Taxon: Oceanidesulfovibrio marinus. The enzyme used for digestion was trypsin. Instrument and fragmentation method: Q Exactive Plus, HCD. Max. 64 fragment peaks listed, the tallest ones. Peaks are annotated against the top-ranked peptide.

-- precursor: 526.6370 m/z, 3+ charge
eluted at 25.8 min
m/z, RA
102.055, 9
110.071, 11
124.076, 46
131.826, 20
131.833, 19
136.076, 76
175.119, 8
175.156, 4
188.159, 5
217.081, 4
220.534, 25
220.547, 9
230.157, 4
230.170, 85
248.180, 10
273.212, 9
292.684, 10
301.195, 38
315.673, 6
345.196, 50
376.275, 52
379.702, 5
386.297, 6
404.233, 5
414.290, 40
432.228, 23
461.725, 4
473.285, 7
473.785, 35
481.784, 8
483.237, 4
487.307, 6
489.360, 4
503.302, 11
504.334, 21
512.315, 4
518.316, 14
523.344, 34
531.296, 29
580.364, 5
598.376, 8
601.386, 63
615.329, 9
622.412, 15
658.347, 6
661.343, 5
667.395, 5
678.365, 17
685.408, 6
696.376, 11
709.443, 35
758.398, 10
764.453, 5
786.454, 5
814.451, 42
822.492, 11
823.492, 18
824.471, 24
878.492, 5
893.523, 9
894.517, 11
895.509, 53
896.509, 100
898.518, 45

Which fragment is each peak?
376.275 is y(1) | 504.334 is y(2) | 601.386 is y(3) | 301.195 is y(3)^2 | 764.453 is y(4) | 414.290 is b(2) | 598.376 is b(4) | 685.408 is b(5) | 814.451 is b(6) | 487.307 is y(2)-NH3 | 292.684 is y(3)-NH3^2 | 580.364 is b(4)-H2O | 667.395 is b(5)-H2O | 273.212 is a(1) | 386.297 is a(2) | 786.454 is a(6) | 102.055 is imm E | 136.076 is imm Y | 230.170 is intact tag

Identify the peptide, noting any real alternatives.
[TMT6plex]-AIPSSEYPQK[TMT6plex]
Assignment confidence: 99%

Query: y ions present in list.
y1, y2, y3 and y4.

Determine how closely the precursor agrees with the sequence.
Referenced to the computed m/z of 526.6362, the error is +1.6 ppm.

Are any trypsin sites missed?
No missed cleavages.

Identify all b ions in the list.
b2, b4, b5 and b6.